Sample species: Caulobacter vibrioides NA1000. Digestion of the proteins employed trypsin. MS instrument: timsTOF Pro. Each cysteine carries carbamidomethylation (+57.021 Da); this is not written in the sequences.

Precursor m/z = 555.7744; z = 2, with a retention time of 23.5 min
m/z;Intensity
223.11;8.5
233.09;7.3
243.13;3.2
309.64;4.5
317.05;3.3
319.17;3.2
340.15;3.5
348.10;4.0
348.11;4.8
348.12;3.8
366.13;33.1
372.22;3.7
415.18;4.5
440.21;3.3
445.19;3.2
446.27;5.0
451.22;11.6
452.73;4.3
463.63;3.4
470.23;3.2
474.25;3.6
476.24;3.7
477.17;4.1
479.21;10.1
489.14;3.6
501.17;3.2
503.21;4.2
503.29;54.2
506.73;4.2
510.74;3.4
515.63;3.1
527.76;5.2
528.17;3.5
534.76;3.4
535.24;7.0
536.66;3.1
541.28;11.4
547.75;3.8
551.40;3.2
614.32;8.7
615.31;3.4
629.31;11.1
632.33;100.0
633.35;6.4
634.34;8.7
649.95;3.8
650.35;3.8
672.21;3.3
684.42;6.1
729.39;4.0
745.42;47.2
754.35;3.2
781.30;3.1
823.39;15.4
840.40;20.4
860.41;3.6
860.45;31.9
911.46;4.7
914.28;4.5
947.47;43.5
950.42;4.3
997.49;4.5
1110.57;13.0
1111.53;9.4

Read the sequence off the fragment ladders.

From precursor m/z 555.7744 and charge 2+, the neutral mass comes to 1109.534 Da.

Stepping through the y ions from the C-terminus, beginning from water plus a proton (19.018):
y ion 446.27: +427.25 = an unassigned stretch
y ion 503.29: +57.02 = G
y ion 632.33: +129.04 = E
y ion 745.42: +113.09 = L/I
y ion 860.45: +115.03 = D
y ion 947.47: +87.02 = S
Gap from the last y ion to MH+: 163.07 = Y

b series (read from the N-terminus; start 1.007, a proton):
b ion 366.13: +365.12 = an unassigned stretch
b ion 479.21: +113.08 = L/I

These singly charged ions give only part of the sequence: YSDLEG[gap 427.25]. Read L as L or I.

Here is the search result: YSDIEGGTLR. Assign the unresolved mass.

Gap 427.25 -> GTLR (427.254)
The whole peptide comes to 1109.535 Da, against 1109.534 measured.

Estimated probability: 0.99
Identified fragments:
- 223.11: a2
- 233.09: b2-H2O
- 243.13: int(IE)
- 348.12: b3-H2O
- 366.13: b3
- 372.22: y3-NH3
- 415.18: int(DIEG)
- 445.19: int(SDIE)
- 446.27: y4
- 451.22: a4
- 474.25: y9++
- 479.21: b4
- 503.29: y5
- 614.32: y6-H2O
- 615.31: y6-NH3
- 632.33: y6
- 745.42: y7
- 860.45: y8
- 947.47: y9